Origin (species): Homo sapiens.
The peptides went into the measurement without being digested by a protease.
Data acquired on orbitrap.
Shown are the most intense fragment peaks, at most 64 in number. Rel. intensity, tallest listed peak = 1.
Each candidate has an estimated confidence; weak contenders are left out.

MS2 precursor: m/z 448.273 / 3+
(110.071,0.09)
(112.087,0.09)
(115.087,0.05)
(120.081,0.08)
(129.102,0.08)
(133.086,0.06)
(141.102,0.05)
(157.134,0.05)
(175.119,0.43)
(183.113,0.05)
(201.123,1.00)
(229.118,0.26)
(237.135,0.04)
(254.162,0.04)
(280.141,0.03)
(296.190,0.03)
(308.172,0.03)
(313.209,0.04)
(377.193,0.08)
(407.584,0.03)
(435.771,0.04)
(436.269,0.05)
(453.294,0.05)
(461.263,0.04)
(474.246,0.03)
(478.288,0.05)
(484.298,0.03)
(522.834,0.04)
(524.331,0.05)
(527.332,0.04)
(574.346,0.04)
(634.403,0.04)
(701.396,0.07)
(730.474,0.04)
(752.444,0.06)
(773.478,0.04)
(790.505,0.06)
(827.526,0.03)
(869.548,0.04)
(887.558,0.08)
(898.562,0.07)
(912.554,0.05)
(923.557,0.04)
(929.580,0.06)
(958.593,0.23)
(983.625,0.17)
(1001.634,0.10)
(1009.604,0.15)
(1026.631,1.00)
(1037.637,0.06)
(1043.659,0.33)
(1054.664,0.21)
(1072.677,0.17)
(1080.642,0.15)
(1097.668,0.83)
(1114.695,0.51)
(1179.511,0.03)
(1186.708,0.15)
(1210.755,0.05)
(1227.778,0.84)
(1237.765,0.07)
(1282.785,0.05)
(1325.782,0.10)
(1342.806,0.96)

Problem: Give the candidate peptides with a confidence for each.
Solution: DLAPRAKIFRR
Probability: 99%

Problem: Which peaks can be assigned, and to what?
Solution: 1026.631 y8-17, 201.123 a2, 1342.806 parent, 1227.778 y10, 1097.668 y9-17, 1114.695 y9, 175.119 y1, 1043.659 y8, 229.118 b2, 112.087 imm. R-17, 120.081 imm. F, 752.444 b7, 790.505 y6, 929.580 y7-17, 1210.755 y10-17, 478.288 y3, 453.294 int PRAK, 461.263 y3-17, 773.478 y6-17, 313.209 y2-18, 254.162 int PR, 574.346 y4-17, 296.190 y4^2+

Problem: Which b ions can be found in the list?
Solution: b2 and b7.

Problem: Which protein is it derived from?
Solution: Phospholipase B-like 1 (PLBD1, Q6P4A8), residues 429 to 439.

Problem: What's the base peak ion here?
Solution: The peak at m/z 1026.631 comes from y8-17, that is, the last 8 residues (PRAKIFRR), charge 1+ after loss of ammonia.

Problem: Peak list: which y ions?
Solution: y1, y3, y4, y6, y8, y9 and y10.